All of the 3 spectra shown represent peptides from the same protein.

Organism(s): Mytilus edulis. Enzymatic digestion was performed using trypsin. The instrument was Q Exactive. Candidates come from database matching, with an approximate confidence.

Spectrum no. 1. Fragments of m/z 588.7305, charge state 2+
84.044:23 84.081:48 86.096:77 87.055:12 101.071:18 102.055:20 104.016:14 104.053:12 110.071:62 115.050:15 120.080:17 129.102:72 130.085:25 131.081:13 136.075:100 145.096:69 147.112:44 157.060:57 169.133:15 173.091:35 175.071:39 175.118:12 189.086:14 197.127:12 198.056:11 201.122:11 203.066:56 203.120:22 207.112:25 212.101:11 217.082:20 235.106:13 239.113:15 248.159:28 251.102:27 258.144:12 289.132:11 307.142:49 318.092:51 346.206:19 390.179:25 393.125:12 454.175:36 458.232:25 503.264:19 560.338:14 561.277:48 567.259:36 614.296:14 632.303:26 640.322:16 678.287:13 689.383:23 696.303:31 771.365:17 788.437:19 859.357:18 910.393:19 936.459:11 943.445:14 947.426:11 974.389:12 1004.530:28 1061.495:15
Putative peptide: SDDYELM[Oxidation]C[Carbamidomethyl]K
Estimated confidence: 99%
Matched peaks: y1 at 147.112; y2 at 307.142; y3 at 454.175; y4 at 567.259; y5 at 696.303; y6 at 859.357; y7 at 974.389; b2 at 203.066; b3 at 318.092; y1-H2O at 129.102; y1-NH3 at 130.085; y2-H2O at 289.132; y3-CH4SO at 390.179; y4-CH4SO at 503.264; y5-CH4SO at 632.303; y5-H2O at 678.287; y7-CH4SO at 910.393; a2 at 175.071; Imm-E-H2O at 84.044; Imm-K-NH3 at 84.081; Imm-L/I at 86.096; Imm-E at 102.055; Imm-M at 104.053; Imm-Y at 136.075

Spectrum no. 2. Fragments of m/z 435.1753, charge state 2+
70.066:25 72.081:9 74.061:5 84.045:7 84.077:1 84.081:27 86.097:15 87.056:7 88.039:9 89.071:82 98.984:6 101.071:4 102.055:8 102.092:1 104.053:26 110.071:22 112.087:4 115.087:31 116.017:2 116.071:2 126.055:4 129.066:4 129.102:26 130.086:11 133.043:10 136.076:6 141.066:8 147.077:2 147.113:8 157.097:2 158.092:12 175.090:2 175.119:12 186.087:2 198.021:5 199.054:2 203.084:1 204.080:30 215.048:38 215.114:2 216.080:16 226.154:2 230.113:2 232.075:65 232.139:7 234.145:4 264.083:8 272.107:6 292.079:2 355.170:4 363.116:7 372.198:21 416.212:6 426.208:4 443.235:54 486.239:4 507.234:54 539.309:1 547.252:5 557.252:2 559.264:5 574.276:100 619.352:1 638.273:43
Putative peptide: AC[Carbamidomethyl]MAGM[Oxidation]GR
Estimated confidence: 98%
Matched peaks: y1 at 175.119; y2 at 232.139; y5 at 507.234; y6 at 638.273; b2 at 232.075; b3 at 363.116; y1-NH3 at 158.092; y2-NH3 at 215.114; y4-CH4SO at 372.198; y5-CH4SO at 443.235; y6-CH4SO at 574.276; a2 at 204.080; Imm-M at 104.053; Imm-R-NH3 at 112.087; Imm-C(cam) at 133.043

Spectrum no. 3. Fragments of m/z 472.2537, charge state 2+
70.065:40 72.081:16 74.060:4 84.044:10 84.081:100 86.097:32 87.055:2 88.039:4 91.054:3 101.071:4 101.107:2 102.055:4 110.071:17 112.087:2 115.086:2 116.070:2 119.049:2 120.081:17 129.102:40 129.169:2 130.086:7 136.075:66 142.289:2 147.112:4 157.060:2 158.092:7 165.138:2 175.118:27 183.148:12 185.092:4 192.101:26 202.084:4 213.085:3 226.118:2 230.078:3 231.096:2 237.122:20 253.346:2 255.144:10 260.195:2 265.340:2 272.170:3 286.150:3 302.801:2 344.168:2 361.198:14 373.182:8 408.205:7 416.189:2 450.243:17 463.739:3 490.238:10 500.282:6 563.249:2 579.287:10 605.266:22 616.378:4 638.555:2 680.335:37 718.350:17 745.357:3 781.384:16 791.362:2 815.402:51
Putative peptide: KPIDEWR
Estimated confidence: 99%
Matched peaks: y1 at 175.118; y2 at 361.198; y3 at 490.238; y4 at 605.266; y5 at 718.350; y6 at 815.402; y6++ at 408.205; y1-NH3 at 158.092; y2-NH3 at 344.168; a1 at 101.107; prec-NH3++ at 463.739; Imm-P at 70.065; Imm-E-H2O at 84.044; Imm-K-NH3 at 84.081; Imm-L/I at 86.097; Imm-D at 88.039; Imm-E at 102.055; Imm-R-NH3 at 112.087

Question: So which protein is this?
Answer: MFI2 (MEDL_31881, A0A8S3SAT8).

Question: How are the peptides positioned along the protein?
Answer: ACMAGMGR (395-402), SDDYELMCK (519-527), KPIDEWR (532-538).

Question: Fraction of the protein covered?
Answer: Residues covered: 24; residues in the protein: 627; coverage: 4%.